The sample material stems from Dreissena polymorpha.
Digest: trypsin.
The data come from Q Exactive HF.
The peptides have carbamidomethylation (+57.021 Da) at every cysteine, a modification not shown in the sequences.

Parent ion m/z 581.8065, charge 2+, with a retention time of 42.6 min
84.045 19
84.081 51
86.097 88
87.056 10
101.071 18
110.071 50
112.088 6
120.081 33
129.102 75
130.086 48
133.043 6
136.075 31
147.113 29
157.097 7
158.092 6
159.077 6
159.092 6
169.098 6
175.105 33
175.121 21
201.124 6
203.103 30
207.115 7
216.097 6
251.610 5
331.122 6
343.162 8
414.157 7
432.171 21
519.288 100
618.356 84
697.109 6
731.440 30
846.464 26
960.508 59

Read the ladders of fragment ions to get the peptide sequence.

The neutral mass is 1161.598 Da for the 2+ precursor at m/z 581.8065.

y ladder, read from the C-terminal end, beginning with water plus a proton (19.018):
y1 175.121: +156.103 = R
y ion 519.288: +344.167 = unidentified residues
y ion 618.356: +99.068 = V
y ion 731.440: +113.084 = L/I
y ion 846.464: +115.024 = D
y ion 960.508: +114.044 = N
Remaining mass between the last y ion and MH+: 202.10 = possibly T + T

b ions: N-terminus first, starting mass one proton (1.007):
b2 203.103: +202.096 = a gap, perhaps A + M, or T + T
b4 432.171: +229.068 = a gap, perhaps D + N

Reading, N- to C-terminus: <gap 202.096>NDLV<gap 344.167>R (unresolved stretches are given as masses). Read L as L or I.

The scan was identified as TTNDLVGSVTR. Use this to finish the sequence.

Gap 202.096 -> TT (202.095)
Gap 344.167 -> GSVT (344.170)
Peptide mass: 1161.599 Da (calculated).

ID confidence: 99%
Ions assigned: 86.097 is L/I immonium; 87.056 is N immonium; 112.088 is R-NH3 immonium; 129.102 is int VG-CO; 157.097 is int VG; 158.092 is y1-NH3; 175.105 is a2; 175.121 is y1; 201.124 is int VT; 203.103 is b2; 216.097 is int TN; 331.122 is int TND; 343.162 is int NDL; 414.157 is b4-H2O; 432.171 is b4; 519.288 is y5; 618.356 is y6; 731.440 is y7; 846.464 is y8; 960.508 is y9